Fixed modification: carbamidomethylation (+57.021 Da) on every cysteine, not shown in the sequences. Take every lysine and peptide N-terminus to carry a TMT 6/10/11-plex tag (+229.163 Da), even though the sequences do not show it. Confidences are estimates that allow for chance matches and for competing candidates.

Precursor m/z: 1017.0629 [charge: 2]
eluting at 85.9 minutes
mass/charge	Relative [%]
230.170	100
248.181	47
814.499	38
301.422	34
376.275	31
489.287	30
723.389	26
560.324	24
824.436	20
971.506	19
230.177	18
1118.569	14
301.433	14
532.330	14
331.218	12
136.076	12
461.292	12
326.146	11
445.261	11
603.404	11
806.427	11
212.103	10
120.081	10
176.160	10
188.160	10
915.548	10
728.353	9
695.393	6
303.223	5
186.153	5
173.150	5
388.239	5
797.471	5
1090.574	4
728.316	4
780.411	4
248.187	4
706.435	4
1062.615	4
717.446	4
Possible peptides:
#1 TGTAYTFFTPNNIK (prob. 0.99)
Chemical formula: C89[13C]8H147N19[15N]2O26 | Monoisotopic mass: 2032.1035 Da | Precursor mass error: +3.8 ppm | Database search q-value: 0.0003 | Source protein: Probable ATP-dependent RNA helicase DDX5 (Ddx5, Q61656) | Residues: 438-451 | Taxon: Mus musculus | Order not shown by the fragments: N12-I13
Peak annotations:
m/z 120.081: F immonium
m/z 136.076: Y immonium
m/z 212.103: internal PN
m/z 230.170: whole tag
m/z 303.223: a1
m/z 326.146: internal PNN
m/z 331.218: b1
m/z 376.275: y1
m/z 388.239: b2
m/z 461.292: a3
m/z 489.287: b3
m/z 532.330: a4
m/z 560.324: b4
m/z 603.404: y3
m/z 695.393: a5
m/z 717.446: y4
m/z 723.389: b5
m/z 797.471: y5-NH3
m/z 806.427: b6-H2O
m/z 814.499: y5
m/z 824.436: b6
m/z 915.548: y6
m/z 971.506: b7
m/z 1062.615: y7
m/z 1090.574: a8
m/z 1118.569: b8

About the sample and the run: The sample is from Mus musculus. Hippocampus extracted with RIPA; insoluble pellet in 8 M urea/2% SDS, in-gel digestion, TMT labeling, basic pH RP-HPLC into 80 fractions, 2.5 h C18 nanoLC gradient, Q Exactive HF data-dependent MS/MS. Sample details: run type: fraction series; material: hippocampus; time: 12 months of age; extract: RIPA-insoluble fraction (8 M urea, 2% SDS); tmt mix: wild type and N40K transgenic; fraction: 29. The peptides result from digestion with trypsin. The instrument in this experiment was Q Exactive HF; ions were fragmented by HCD.